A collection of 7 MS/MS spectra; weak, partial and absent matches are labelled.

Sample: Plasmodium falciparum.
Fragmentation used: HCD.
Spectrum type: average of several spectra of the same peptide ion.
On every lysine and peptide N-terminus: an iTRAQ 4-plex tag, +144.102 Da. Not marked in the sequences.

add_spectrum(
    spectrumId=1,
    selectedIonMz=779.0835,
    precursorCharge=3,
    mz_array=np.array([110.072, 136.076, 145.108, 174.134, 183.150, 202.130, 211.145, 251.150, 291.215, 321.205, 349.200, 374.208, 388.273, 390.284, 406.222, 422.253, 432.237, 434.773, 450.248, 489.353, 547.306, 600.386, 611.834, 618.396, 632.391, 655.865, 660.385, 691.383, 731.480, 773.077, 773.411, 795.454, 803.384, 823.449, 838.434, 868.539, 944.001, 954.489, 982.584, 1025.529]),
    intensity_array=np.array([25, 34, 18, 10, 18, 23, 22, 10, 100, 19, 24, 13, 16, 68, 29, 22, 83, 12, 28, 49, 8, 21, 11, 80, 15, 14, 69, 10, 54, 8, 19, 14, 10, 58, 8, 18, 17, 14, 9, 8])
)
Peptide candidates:
  GFTPLYMAAQENHLEVVK 99%
What each peak is: y1 291.215, y2 390.284, y3 489.353, y4 618.396, y5 731.480, y6 868.539, y6++ 434.773, y7 982.584, y10++ 655.865, y11++ 691.383, y13++ 838.434, b1 202.130, b2 349.200, b3 450.248, b4 547.306, b5 660.385, b6 823.449, b7 954.489, b8 1025.529, y4-H2O 600.386, y9-NH3++ 611.834, b3-H2O 432.237, a1 174.134, a2 321.205, a3 422.253, a5 632.391, a6 795.454, prec-H2O+++ 773.077, prec-NH3+++ 773.411, internal PL-CO 183.150, internal PL 211.145, internal HL 251.150, internal PLY 374.208, immonium H 110.072, immonium Y 136.076, intact tag 145.108

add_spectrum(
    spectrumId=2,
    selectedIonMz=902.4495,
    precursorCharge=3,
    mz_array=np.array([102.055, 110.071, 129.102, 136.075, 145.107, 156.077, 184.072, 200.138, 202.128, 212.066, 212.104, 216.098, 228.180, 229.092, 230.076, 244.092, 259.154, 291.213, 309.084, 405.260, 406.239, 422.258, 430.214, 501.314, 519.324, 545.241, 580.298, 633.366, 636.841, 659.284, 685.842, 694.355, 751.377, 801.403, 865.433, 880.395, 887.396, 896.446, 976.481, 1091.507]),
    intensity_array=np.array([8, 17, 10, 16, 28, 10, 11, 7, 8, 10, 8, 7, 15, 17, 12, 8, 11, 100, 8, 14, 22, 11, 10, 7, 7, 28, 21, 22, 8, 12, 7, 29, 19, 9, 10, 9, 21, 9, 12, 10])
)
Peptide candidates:
  GNNDNIDKIDNIDNNDNIDK 99%
What each peak is: y1 291.213, y2 406.239, y3 519.324, y4 633.366, y7 976.481, y8 1091.507, b1 202.128, b3 430.214, b4 545.241, b5 659.284, b7 887.396, b8++ 580.298, b9++ 636.841, b10++ 694.355, b11++ 751.377, b13++ 865.433, y3-H2O 501.314, b10-NH3++ 685.842, prec-H2O+++ 896.446, internal NN 229.092, internal ND 230.076, intact tag 145.107

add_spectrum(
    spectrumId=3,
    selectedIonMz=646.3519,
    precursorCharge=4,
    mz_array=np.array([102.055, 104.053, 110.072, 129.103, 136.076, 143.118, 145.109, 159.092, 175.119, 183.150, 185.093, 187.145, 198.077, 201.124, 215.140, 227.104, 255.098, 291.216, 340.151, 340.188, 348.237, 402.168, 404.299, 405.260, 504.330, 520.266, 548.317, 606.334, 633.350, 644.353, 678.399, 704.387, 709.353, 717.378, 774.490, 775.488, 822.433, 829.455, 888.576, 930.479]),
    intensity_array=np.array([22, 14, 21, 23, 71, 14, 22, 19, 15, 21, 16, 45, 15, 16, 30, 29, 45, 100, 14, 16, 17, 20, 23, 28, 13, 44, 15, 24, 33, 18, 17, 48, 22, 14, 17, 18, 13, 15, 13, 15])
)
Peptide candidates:
  FNNIAPEIFFTPSLLQNSNK 90%
What each peak is: y1 291.216, y2 405.260, y4 606.334, b3 520.266, b4 633.350, b5 704.387, b7 930.479, internal PEI 340.188, immonium E 102.055, intact tag 145.109

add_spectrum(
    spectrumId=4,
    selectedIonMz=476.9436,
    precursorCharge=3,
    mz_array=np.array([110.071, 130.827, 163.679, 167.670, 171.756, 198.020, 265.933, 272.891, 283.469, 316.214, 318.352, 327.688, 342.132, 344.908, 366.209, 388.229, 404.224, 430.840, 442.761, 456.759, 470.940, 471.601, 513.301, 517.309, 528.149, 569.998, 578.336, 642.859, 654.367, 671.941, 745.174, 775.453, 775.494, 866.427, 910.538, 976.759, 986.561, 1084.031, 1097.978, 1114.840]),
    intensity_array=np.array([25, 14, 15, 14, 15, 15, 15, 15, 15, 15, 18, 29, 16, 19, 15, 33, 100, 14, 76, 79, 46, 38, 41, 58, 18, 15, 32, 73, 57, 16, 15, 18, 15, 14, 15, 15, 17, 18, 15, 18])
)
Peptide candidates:
  EKTQHLSAAR 90%
What each peak is: y4 404.224, y5 517.309, y6 654.367, y6++ 327.688, y9++ 578.336, b4 775.453, b4++ 388.229, b5++ 456.759, b6++ 513.301, prec-H2O+++ 470.940, immonium H 110.071

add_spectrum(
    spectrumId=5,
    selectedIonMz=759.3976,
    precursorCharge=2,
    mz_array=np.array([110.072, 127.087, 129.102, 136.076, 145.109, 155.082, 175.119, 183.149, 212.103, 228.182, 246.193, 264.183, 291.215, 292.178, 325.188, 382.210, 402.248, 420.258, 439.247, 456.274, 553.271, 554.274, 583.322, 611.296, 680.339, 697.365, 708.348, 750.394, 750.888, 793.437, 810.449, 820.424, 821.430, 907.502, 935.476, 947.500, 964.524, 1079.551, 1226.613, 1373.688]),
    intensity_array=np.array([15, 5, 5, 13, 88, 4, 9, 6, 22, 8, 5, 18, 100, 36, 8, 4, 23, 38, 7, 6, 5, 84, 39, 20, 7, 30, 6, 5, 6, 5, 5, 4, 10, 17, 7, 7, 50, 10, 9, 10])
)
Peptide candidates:
  FFDGPLNYEK 99%
What each peak is: y1 291.215, y2 420.258, y3 583.322, y4 697.365, y5 810.449, y6 907.502, y7 964.524, y8 1079.551, y9 1226.613, b1 292.178, b2 439.247, b3 554.274, b4 611.296, b5 708.348, b6 821.430, b7 935.476, y2-H2O 402.248, y4-NH3 680.339, y7-NH3 947.500, a1 264.183, a6 793.437, prec-H2O++ 750.394, prec-NH3++ 750.888, internal GP-CO 127.087, internal GP 155.082, internal PLN 325.188, internal GPLN 382.210, immonium Y 136.076, intact tag 145.109

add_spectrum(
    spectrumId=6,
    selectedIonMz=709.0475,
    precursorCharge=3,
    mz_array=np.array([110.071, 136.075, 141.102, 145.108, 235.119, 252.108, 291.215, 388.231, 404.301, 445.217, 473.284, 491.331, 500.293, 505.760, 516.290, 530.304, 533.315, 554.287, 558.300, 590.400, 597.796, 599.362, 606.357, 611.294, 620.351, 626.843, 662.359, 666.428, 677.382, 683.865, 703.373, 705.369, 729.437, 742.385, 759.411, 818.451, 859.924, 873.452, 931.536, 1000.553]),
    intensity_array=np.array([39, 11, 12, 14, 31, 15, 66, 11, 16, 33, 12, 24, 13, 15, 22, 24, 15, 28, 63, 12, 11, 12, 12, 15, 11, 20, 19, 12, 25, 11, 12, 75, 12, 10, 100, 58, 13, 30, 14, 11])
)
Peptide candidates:
  EGNLFIISPHNPEQNK 99%
What each peak is: y1 291.215, y3 533.315, y4 662.359, y5 759.411, y6 873.452, y7++ 505.760, y8++ 554.287, b3 445.217, b4 558.300, b5 705.369, b6 818.451, b7 931.536, b10++ 626.843, b11++ 683.865, y2-NH3 388.231, y3-NH3 516.290, y5-NH3 742.385, b8-H2O 1000.553, a4 530.304, a5 677.382, prec-NH3+++ 703.373, internal PH 235.119, internal HN 252.108, immonium H 110.071, intact tag 145.108

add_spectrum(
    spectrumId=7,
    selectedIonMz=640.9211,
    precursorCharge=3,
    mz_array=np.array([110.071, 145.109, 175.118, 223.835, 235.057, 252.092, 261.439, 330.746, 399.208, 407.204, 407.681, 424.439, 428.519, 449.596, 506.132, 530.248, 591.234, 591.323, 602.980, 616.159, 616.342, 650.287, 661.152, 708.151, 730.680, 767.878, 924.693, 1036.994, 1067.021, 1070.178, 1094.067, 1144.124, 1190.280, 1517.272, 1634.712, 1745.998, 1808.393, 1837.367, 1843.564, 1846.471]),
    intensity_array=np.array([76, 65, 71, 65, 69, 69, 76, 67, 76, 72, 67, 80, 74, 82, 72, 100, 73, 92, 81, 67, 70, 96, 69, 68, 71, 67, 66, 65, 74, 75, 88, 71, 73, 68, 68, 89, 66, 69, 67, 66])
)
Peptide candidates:
  FDENMNNS[Phospho]NTMHSR 60%
  FDENMNNSNT[Phospho]MHSR 30%
Same sequence; the site is what is uncertain.
What each peak is for the first candidate: y1 175.118, y3 399.208, y4 530.248, b2 407.204, b4 650.287, y7-H3PO4++ 407.681, immonium H 110.071, intact tag 145.109